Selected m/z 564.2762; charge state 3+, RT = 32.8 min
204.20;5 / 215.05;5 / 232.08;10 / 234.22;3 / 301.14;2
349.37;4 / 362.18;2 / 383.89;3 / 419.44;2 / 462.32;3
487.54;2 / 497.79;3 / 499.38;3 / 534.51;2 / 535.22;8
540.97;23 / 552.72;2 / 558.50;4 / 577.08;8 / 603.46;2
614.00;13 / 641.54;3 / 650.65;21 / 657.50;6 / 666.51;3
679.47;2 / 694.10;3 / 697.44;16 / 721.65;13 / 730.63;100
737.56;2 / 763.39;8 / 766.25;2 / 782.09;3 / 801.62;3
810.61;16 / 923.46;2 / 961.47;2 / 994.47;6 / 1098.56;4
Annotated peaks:
y12++: 730.63
y13+++: 540.97
y11++: 650.65
y13++: 810.61
y6: 697.44
y12-H2O++: 721.65
b2: 232.08
y10++: 577.08
b8: 994.47
a2: 204.20
y6++: 349.37
precursor-H2O+++: 558.50
b6++: 383.89
b8++: 497.79
y2: 234.22
y11-H2O++: 641.54
y4: 499.38
y3: 362.18
y6-H2O: 679.47
b6: 766.25
Best hit: AC[Carbamidomethyl]C[Carbamidomethyl]FARVEPTHKSK, confident
Modified residues: carbamidomethylation on C2 and carbamidomethylation on C3
Explained intensity: 76%
Bond coverage: 9 of 13
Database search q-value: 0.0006
Protein match: Calcium-transporting ATPase (ATP2A1, A0ABM5GSL3)
Location: 673-686
Organism: Pogona vitticeps
Stretches of unproven order: A5-R6, V7-E8, P9-T10, S13-K14

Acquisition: The sample was sourced from Pogona vitticeps. The peptides result from digestion with trypsin. Source instrument: Orbitrap Fusion Lumos. Low-resolution MS/MS; allow 0.5 m/z on fragment masses.